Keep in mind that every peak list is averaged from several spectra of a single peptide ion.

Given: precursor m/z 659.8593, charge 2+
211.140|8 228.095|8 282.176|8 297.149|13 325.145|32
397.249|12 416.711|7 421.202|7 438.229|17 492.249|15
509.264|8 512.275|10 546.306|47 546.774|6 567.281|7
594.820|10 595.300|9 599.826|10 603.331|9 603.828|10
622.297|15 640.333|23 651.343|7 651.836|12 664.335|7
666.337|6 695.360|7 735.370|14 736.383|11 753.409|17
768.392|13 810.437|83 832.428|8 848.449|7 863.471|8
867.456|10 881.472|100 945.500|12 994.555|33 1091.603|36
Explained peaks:
ion	m/z
y3	397.249
y4	512.275
y5	640.333
y6	753.409
y7	810.437
y8	881.472
y9	994.555
y10	1091.603
y10^2	546.306
y11^2	603.331
b2	228.095
b3	325.145
b4	438.229
b5	509.264
y6-NH3	736.383
y8-H2O	863.471
y11-NH3^2	594.820
b4-NH3	421.202
a3	297.149
precursor-NH3^2	651.343
internal-PL	211.140
internal-PLA	282.176
y11^2 M+1	603.828
Interpretation: [+42.0106]-ANPLAGLQDHLK
Chance of being right: 99%
Competing matches: none
PTMs: acetylation on the N-terminus
Calculated mass: 1317.7041 Da
Backbone bonds with an ion: 9 of 11

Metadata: This one is from Zea mays. Fragmentation method: CID.